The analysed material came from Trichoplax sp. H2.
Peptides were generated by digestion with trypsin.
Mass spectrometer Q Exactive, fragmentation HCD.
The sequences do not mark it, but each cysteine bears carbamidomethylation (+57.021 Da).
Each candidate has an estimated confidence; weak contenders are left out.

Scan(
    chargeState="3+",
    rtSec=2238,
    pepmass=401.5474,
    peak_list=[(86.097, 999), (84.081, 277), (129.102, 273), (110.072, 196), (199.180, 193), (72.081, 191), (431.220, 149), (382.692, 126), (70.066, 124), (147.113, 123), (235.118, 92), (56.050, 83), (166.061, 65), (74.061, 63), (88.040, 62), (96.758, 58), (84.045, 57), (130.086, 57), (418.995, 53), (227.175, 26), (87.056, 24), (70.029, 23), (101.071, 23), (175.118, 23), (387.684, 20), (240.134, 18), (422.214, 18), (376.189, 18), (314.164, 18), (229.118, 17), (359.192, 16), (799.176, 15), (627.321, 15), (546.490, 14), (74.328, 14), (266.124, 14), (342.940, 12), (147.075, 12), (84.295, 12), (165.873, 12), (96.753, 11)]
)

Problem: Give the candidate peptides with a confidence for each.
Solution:
1. LLDPHHNTQK - secure, 99%

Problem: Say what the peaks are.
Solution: immonium P (70.066) | y1²⁺ (74.061) | immonium Q-NH3 (84.045) | immonium K-NH3 (84.081) | immonium L/I (86.097) | immonium N (87.056) | immonium D (88.040) | immonium Q (101.071) | immonium H (110.072) | y1-H2O (129.102) | y1-NH3 (130.086) | y1 (147.113) | a2 (199.180) | b2 (227.175) | int(LD) (229.118) | int(PH) (235.118) | y5²⁺ (314.164) | y3-NH3 (359.192) | y6²⁺ (382.692) | y7-H2O²⁺ (422.214) | y7²⁺ (431.220) | y5 (627.321)

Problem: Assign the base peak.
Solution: mz=86.097; ion=immonium L/I; description=the immonium ion of leucine or isoleucine